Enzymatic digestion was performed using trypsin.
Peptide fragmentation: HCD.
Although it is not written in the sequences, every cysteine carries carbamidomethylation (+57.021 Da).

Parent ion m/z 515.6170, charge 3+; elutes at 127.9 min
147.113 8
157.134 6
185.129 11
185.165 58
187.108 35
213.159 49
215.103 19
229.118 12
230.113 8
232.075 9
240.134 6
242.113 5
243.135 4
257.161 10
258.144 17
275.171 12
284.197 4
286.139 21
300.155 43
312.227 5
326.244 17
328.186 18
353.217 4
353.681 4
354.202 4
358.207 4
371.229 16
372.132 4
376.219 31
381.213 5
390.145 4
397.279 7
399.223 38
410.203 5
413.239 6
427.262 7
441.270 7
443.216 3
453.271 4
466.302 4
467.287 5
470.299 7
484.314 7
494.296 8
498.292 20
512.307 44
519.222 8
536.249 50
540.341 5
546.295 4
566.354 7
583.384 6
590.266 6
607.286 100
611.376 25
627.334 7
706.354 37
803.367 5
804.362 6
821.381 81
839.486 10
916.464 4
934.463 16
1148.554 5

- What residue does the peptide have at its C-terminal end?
  The residue is lysine (K).

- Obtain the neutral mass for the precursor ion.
  1543.829 Da, calculated as (m/z − 1.00728) × 3.

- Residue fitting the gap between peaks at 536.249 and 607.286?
  Observed difference: 71.037. Matching residue: alanine (A). Residue mass: 71.037.

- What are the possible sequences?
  {"LVLADVLDVACTQK": 0.99}

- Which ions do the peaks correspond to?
  147.113: y_1
157.134: internal-LA-CO
185.129: internal-LA
185.165: a_2
187.108: internal-DV-CO
213.159: b_2
215.103: internal-DV
229.118: internal-LD
230.113: internal-TQ
232.075: internal-AC
257.161: y_2-H2O
258.144: y_2-NH3
275.171: y_2
284.197: internal-VLA
286.139: internal-ADV
300.155: internal-LAD
326.244: b_3
328.186: internal-DVL
353.681: y_6²⁺
358.207: y_3-H2O
372.132: internal-CTQ-H2O
376.219: y_3
390.145: internal-CTQ
397.279: b_4
399.223: internal-VLAD
443.216: internal-DVLD
484.314: a_5
494.296: b_5-H2O
512.307: b_5
519.222: y_4-NH3
536.249: y_4
583.384: a_6
590.266: y_5-NH3
607.286: y_5
611.376: b_6
706.354: y_6
803.367: y_7-H2O
804.362: y_7-NH3
821.381: y_7
839.486: b_8
934.463: y_8
1148.554: y_10

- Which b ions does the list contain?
  b2, b3, b4, b5, b6 and b8.

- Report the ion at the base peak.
  That's y_5 at m/z 607.286, in other words the last 5 residues (ACTQK), charge 1+.

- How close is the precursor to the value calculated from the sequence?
  Calculated m/z 515.6166 implies an error of +0.8 ppm.